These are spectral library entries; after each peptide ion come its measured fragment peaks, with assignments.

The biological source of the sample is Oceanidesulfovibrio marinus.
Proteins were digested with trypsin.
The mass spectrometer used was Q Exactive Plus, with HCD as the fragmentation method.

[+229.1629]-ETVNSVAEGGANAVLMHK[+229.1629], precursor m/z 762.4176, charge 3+
110.071	11	immonium H
186.087	11	internal AN
201.087	10	internal AE
230.170	19	whole tag
257.171	38	y2 2+
258.108	5	internal AEG
285.155	6	internal NAV
292.129	4	?
300.129	9	internal GGAN
314.145	4	internal GANA
315.129	6	internal AEGG
322.691	19	y3 2+
359.212	8	b1
371.167	7	?
371.699	12	?
376.275	58	y1
379.232	21	y4 2+
380.705	10	?
421.234	19	?
425.215	4	?
428.767	11	y5 2+
429.172	4	?
430.239	14	?
460.259	6	b2
464.284	7	y6 2+
465.758	20	?
500.208	7	?
513.334	80	y2
521.308	8	y7 2+
530.279	9	?
558.790	12	?
559.282	4	?
559.332	10	b3
560.396	5	?
571.244	4	?
585.337	5	y9 2+
587.300	20	?
613.852	7	y10 2+
622.819	10	?
644.374	59	y3
673.372	13	b4
675.424	7	?
706.353	6	?
713.884	5	y12 2+
715.359	100	?
742.391	9	b5-H2O
756.401	6	?
756.742	18	p-NH3 3+
757.461	62	y4
760.403	24	b5
831.475	4	a6
841.458	7	b6-H2O
856.527	22	y5
859.471	35	b6
927.564	9	y6
930.509	27	b7
1041.609	9	y7
1059.550	24	b8
1065.565	5	?
1116.567	7	b9
1173.594	7	b10
1226.694	6	y10
1244.631	7	b11
1429.711	6	b13
Match confidence: near certain, 99%

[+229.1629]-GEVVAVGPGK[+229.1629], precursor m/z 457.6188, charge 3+
136.076	4	?
143.118	6	internal VA-CO
155.081	18	internal GP
156.114	8	?
156.119	7	?
171.113	4	internal VA
173.149	3	?
221.103	11	?
230.170	66	whole tag
236.109	4	?
237.168	13	?
241.125	3	?
247.197	6	?
248.181	3	?
249.602	8	?
250.105	15	?
255.602	3	?
256.105	6	?
263.096	6	?
263.599	8	?
264.127	7	?
265.112	12	?
265.177	4	?
265.678	86	y3 2+
273.212	16	?
274.219	5	?
294.189	22	y4 2+
301.207	5	?
307.689	5	?
313.244	4	?
318.233	10	?
332.285	3	?
334.655	8	?
343.207	5	?
374.741	4	?
375.254	10	?
376.276	33	y1
377.653	3	?
383.151	5	?
383.747	18	?
405.266	10	?
416.234	16	b2
427.323	16	?
428.244	8	?
433.297	80	y2
444.277	6	?
473.329	49	?
487.307	6	a3
514.299	4	?
515.302	46	b3
521.328	4	?
530.350	61	y3
586.373	6	a4
587.371	50	y4
612.393	4	?
614.371	70	b4
657.414	6	a5
684.403	6	?
685.408	100	b5
755.429	8	?
756.427	20	?
758.440	9	?
784.477	10	b6
841.502	10	b7
Match confidence: near certain, 99%

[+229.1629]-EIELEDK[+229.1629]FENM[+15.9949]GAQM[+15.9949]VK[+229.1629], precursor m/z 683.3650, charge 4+
101.071	10	immonium Q
102.055	14	immonium E
120.081	19	immonium F
136.076	12	?
143.118	40	?
171.113	94	?
181.097	9	?
198.123	9	?
209.128	9	?
221.084	11	?
225.043	14	?
226.118	40	?
230.170	40	whole tag
239.095	25	?
243.134	13	?
258.087	9	?
262.150	17	?
276.098	24	?
277.118	78	?
295.127	39	?
299.061	15	?
300.155	57	?
310.139	11	?
322.212	13	?
338.133	10	?
340.222	9	?
341.017	10	?
343.254	9	?
355.069	60	?
355.160	19	?
359.028	69	?
359.213	11	b1
366.717	18	?
376.275	98	y1
389.181	19	?
429.088	100	?
447.223	9	?
465.233	10	?
475.343	50	y2
503.212	13	?
518.224	15	?
532.291	10	?
558.381	20	y3-CH4SO
561.354	14	?
601.338	14	b3
618.320	19	?
622.379	26	y3
650.916	75	?
651.366	12	?
658.379	28	b7 2+
667.615	12	?
669.415	9	?
686.437	15	y4-CH4SO
691.396	8	?
699.378	16	?
714.422	9	b4
731.911	16	b8 2+
750.439	17	y4
796.434	27	b9 2+
853.454	24	b10 2+
955.486	9	b12 2+
991.005	12	b13 2+
1207.627	8	?
1208.647	11	?
Match confidence: near certain, 99%

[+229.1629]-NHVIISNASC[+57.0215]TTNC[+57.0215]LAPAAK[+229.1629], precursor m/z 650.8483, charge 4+
110.071	7	immonium H
132.077	4	?
133.043	10	immonium C(cam)
141.102	11	internal AP-CO
162.955	3	?
162.964	4	?
167.055	3	?
169.097	12	internal AP
175.119	10	?
225.042	5	?
230.170	13	whole tag
239.095	7	?
248.180	8	?
275.080	3	internal NC[+57.0215]
290.673	21	b3 2+
299.061	3	?
308.204	54	y4 2+
343.253	3	?
343.723	4	y5 2+
347.215	20	b4 2+
355.069	12	?
359.028	26	?
376.275	17	y1
403.757	10	b5 2+
429.088	16	?
436.228	3	?
447.275	4	b6 2+
447.311	29	y2
471.314	3	?
473.326	3	?
481.271	11	b2
495.290	5	b7-H2O 2+
503.927	4	?
504.296	6	b7 2+
518.349	20	y3
539.814	16	b8 2+
542.349	6	?
570.952	6	?
574.322	5	b9-H2O 2+
580.340	13	b3
583.330	7	b9 2+
601.290	4	?
601.621	5	?
615.402	100	y4
618.829	4	?
621.826	4	?
642.840	4	?
643.330	8	?
654.338	4	b10-H2O 2+
659.359	4	?
668.366	3	?
686.439	17	y5
693.423	12	b4
704.864	4	b11-H2O 2+
755.387	6	b12-H2O 2+
786.491	4	?
806.507	8	b5
821.413	4	b13 2+
833.929	3	?
855.923	7	?
871.453	3	?
901.428	7	b14 2+
1144.552	4	?
1145.555	5	?
Match confidence: near certain, 99%

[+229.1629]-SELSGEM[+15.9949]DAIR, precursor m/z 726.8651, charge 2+
110.072	1	?
136.076	1	?
167.055	1	?
173.150	1	?
175.119	10	y1
230.170	14	whole tag
248.180	2	?
271.177	1	y2-NH3
299.061	2	?
301.243	2	?
317.202	2	b1
329.238	4	?
359.028	2	?
359.239	10	y3
376.275	4	?
446.244	2	b2
458.280	2	?
473.328	31	?
539.340	1	?
557.302	1	y5-CH4SO
559.327	2	b3
646.361	1	b4
651.847	3	?
674.820	1	?
685.858	2	?
694.348	17	?
694.418	12	?
694.863	100	p-CH4SO 2+
695.878	2	?
701.364	1	?
717.854	2	p-H2O 2+
718.344	1	p-NH3 2+
720.695	1	?
804.427	1	a6
832.423	2	b6
979.456	16	b7
1030.488	4	b8-CH4SO
1094.486	2	b8
1101.528	1	b9-CH4SO
1214.602	1	b10-CH4SO
1230.574	1	?
1231.588	2	?
1294.677	1	?
1295.615	1	?
1296.665	1	?
1297.633	1	?
Match confidence: near certain, 99%

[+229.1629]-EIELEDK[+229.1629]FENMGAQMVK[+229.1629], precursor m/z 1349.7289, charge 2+
149.965	20	?
149.973	12	?
150.021	28	?
150.028	16	?
150.076	18	?
150.084	10	?
157.132	5	?
230.170	58	whole tag
296.141	13	?
318.123	34	?
337.419	6	?
337.543	8	?
337.570	6	?
345.197	9	?
359.212	21	b1
376.275	100	y1
472.297	14	b2
475.343	32	y2
601.339	25	b3
606.384	22	y3
714.422	15	b4
734.443	17	y4
805.480	8	y5
843.464	17	b5
862.500	22	y6
870.980	75	y11 2+
928.497	12	y12 2+
939.478	5	?
958.493	53	b6
993.537	15	y7
1047.034	11	b14 2+
1049.558	7	y14 2+
1050.059	13	y14 2+ 13C
1107.589	17	y8
1112.551	11	b15 2+
1113.066	12	?
1162.092	19	b16 2+
1170.623	14	y16 2+
1235.143	6	?
1236.637	10	y9
1251.595	12	?
1263.151	8	?
1270.666	6	?
1271.157	12	?
1315.754	11	b7
1317.664	8	?
1340.717	27	p-H2O 2+
1341.216	54	p-NH3 2+
1383.697	11	y10
1462.821	6	b8
1591.858	13	b9
1705.903	6	b10
1740.958	25	y11
1836.948	6	b11
1855.984	5	y12
1893.972	5	b12
1965.000	6	b13
1986.011	5	?
2094.064	6	?
2098.108	5	y14
2224.097	6	b15
2323.188	12	b16
2540.326	6	?
2541.326	17	?
Match confidence: near certain, 99%